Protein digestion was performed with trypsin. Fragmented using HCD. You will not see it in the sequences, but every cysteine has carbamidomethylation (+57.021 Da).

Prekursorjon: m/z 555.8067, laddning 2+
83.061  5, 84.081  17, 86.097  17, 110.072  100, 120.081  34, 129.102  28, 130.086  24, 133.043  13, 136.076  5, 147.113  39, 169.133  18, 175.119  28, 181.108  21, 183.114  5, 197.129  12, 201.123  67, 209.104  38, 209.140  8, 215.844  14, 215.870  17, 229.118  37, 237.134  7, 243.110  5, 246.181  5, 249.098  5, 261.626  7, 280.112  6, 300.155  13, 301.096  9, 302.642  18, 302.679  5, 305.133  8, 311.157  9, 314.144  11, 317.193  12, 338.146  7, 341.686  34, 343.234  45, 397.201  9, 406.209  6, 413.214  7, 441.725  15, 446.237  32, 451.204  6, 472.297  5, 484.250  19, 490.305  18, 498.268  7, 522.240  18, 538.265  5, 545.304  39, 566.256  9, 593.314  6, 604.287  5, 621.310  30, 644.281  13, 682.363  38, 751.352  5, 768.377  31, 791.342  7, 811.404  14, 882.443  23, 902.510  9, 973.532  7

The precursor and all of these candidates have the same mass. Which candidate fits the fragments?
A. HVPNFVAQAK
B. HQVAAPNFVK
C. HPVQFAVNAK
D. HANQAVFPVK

Choose D, HANQAVFPVK.

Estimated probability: 99%
Annotation: 84.081 immonium K-NH3, 110.072 immonium H, 120.081 immonium F, 129.102 y1-H2O, 130.086 y1-NH3, 147.113 y1, 169.133 PV-CO internal, 181.108 a2, 197.129 PV internal, 209.104 b2, 243.110 NQ internal, 246.181 y2, 261.626 b5^2, 302.642 b6-NH3^2, 305.133 b3-H2O, 311.157 b6^2, 314.144 ANQ internal, 343.234 y3, 413.214 NQAV internal, 451.204 b4, 490.305 y4, 522.240 b5, 593.314 a6, 604.287 b6-NH3, 621.310 b6, 751.352 b7-NH3, 768.377 b7, 902.510 y8
Likely co-fragmented peptide: DLAEHVEAAR (2+), giving 175.119 y1, 229.118 b2, 300.155 b3, 317.193 y3, 446.237 y4, 545.304 y5, 566.256 b5, 682.363 y6, 811.404 y7, 882.443 y8